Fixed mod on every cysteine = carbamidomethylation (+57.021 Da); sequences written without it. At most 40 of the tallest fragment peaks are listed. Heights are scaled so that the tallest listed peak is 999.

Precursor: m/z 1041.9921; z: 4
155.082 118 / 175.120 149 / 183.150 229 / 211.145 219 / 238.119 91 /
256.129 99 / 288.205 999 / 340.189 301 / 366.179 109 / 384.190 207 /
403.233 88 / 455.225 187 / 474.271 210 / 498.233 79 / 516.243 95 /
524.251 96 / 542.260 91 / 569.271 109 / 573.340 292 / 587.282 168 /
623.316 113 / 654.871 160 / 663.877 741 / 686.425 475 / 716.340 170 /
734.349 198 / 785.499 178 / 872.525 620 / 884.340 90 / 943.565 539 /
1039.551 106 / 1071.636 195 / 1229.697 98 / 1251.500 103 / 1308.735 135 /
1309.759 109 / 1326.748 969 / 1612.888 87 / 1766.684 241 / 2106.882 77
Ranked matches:
1) AATSGQAFPQCVFDHWEM[Oxidation]MSSDPLEPGTQASVLVADIR, tentative, 45%
2) AATSGQAFPQCVFDHWEMM[Oxidation]SSDPLEPGTQASVLVADIR, tentative, 45%
The site of the modification is ambiguous.
Neutral mass: 4163.939 Da
Ions assigned, taking the likeliest candidate:
155.082 118 int. PG / 175.120 149 y1 / 183.150 229 int. PL-CO / 211.145 219 int. PL / 238.119 91 int. PGT-H2O /
256.129 99 int. PGT / 288.205 999 y2 / 340.189 301 int. PLE / 366.179 109 none / 384.190 207 int. PGTQ /
403.233 88 y3 / 455.225 187 int. PGTQA / 474.271 210 y4 / 498.233 79 b6-H2O / 516.243 95 b6 /
524.251 96 none / 542.260 91 int. PGTQAS / 569.271 109 b7-H2O / 573.340 292 y5 / 587.282 168 b7 /
623.316 113 none / 654.871 160 y13-H2O(2+) / 663.877 741 y13(2+) / 686.425 475 y6 / 716.340 170 b8-H2O /
734.349 198 b8 / 785.499 178 y7 / 872.525 620 y8 / 884.340 90 none / 943.565 539 y9 /
1039.551 106 none / 1071.636 195 none / 1229.697 98 y12 / 1251.500 103 none / 1308.735 135 y13-H2O /
1309.759 109 none / 1326.748 969 y13 / 1612.888 87 none / 1766.684 241 none / 2106.882 77 none

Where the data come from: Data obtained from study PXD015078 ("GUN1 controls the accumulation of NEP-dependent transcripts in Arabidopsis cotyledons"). Organism(s): Arabidopsis thaliana. Sample details: strain: Col-0; genotype: wild type; material: seedlings (cotyledons); treatment: lincomycin; time: 6 days after sowing; extract: soluble protein fraction. The enzyme used for digestion was trypsin. The spectra were recorded on Q Exactive.